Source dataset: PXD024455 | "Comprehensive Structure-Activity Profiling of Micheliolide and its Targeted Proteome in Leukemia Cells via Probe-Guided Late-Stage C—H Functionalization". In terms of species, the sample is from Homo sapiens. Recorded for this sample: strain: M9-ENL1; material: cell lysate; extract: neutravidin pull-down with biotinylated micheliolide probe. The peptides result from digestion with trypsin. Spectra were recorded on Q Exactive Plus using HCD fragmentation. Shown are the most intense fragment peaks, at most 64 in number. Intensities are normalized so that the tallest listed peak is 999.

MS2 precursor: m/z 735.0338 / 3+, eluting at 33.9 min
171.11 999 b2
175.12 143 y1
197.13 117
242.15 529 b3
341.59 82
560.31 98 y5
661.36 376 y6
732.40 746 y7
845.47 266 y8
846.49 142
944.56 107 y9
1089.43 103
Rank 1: AVAAGNSC(+57.02)RQEDVIATANLSR
Estimated confidence: strong
PTMs: carbamidomethylation on C8; Chemical formula: C88H151N31O33S; Precursor error: -0.7 ppm; Cleavages seen: 8 of 20; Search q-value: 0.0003; Stretches of unproven order: A1-V2, A4-D12, A17-S20